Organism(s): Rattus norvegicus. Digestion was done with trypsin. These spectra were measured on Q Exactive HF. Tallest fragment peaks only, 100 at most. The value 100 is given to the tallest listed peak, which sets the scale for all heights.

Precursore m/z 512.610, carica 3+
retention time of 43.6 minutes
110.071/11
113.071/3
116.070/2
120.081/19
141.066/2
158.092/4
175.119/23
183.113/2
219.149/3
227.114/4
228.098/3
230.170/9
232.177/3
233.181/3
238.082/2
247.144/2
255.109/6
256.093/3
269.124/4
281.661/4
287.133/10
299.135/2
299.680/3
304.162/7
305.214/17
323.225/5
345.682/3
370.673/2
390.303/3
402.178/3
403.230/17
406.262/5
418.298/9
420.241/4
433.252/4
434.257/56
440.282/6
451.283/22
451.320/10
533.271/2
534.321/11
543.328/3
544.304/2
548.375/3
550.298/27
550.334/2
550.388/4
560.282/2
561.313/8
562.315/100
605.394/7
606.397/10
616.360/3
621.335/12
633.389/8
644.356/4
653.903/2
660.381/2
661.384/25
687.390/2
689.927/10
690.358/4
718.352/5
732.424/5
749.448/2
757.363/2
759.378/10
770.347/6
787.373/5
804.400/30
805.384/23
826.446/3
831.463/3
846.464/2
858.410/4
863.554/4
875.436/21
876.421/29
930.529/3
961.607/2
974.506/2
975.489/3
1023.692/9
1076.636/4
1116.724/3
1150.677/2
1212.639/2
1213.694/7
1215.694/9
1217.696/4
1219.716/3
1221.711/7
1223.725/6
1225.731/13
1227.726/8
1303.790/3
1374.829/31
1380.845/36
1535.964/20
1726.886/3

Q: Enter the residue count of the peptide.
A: Residue count: 11.

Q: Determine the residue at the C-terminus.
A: Arginine (R)

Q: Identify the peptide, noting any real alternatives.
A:
1. [TMTpro]-EQVANS[Dehydrated]AFVER (strong)

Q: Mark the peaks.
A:
113.07 int S[Dehydrated]A-28
120.08 imm(F)
141.07 int S[Dehydrated]A
158.09 y1-17
175.12 y1
219.15 int FV-28
247.14 int FV
255.11 int ANS[Dehydrated]
287.13 y2-17
304.16 y2
305.21 cleaved tag
345.68 y6(2+)
402.18 int NS[Dehydrated]AF
403.23 y3
406.26 a1
434.26 b1
533.27 y4-17
534.32 a2
544.30 b2-18
550.30 y4
562.32 b2
621.34 y5
633.39 a3
644.36 b3-17
661.38 b3
690.36 y6
732.42 b4
787.37 y7-17
804.40 y7
846.46 b5
858.41 y8-17
875.44 y8
974.51 y9

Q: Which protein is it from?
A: Heat shock protein HSP 90-beta (Hsp90ab1, P34058), residues 492 to 502 (not unique: other genes encoding it, 2).

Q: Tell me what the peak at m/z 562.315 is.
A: The ion observed at m/z 562.315 is b2. It represents the first 2 residues (EQ), charge 1+.

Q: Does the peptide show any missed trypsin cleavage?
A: No missed cleavages.